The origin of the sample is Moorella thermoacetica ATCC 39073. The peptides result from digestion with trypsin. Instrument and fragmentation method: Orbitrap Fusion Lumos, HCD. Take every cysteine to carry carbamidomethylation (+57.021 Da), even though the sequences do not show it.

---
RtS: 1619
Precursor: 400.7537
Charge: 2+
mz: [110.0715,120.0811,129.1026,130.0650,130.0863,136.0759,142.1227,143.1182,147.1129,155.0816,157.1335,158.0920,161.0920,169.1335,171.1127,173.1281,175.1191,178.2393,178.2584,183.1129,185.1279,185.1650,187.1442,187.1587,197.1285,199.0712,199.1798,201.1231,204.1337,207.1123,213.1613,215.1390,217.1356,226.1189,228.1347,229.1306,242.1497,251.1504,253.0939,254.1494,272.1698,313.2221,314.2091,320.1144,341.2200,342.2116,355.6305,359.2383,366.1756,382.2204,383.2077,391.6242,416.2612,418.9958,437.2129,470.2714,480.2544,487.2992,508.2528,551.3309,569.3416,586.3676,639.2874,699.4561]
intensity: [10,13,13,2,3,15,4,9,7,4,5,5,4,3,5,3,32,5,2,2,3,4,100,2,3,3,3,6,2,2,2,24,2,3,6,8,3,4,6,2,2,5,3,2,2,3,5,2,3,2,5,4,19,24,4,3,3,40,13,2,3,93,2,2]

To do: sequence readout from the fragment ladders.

The 2+ precursor ion, m/z 400.7537, has neutral mass 799.493 Da.

y series, C-terminal residue first, counted from water plus a proton (19.018):
y1 175.1191: +156.1013 = R
y3 359.2383: +184.1192 = a gap consistent with A + L/I
y4 416.2612: +57.0229 = G
y5 487.2992: +71.0380 = A
y6 586.3676: +99.0684 = V
y7 699.4561: +113.0885 = L/I
Last y ion to whole peptide (MH+): 101.04 = T

b series, read from the N-terminus, beginning at a proton (1.007):
b2 215.1390: +214.1317 = a gap consistent with L/I + T
b3 314.2091: +99.0701 = V

Sequence with mass gaps: TLVAG(184.1192 Da)R. L = Leu or Ile.

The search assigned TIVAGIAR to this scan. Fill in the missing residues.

IA weighs 184.121, for the gap of 184.1192.
The whole peptide comes to 799.492 Da, against 799.493 measured.

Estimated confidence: very high, 99%
Fragment matches: internal VA-CO at 143.1182; internal IA-CO at 157.1335; y1-NH3+ at 158.0920; internal VA at 171.1127; y1+ at 175.1191; internal IA at 185.1279; internal IV-CO at 185.1650; a2+ at 187.1442; b2-H2O+ at 197.1285; internal IV at 213.1613; b2+ at 215.1390; internal VAG at 228.1347; y2-NH3+ at 229.1306; internal AGI at 242.1497; b3+ at 314.2091; internal IVAG at 341.2200; y3-NH3+ at 342.2116; y3+ at 359.2383; y4+ at 416.2612; y5-NH3+ at 470.2714; y5+ at 487.2992; y6-NH3+ at 569.3416; y6+ at 586.3676; y7+ at 699.4561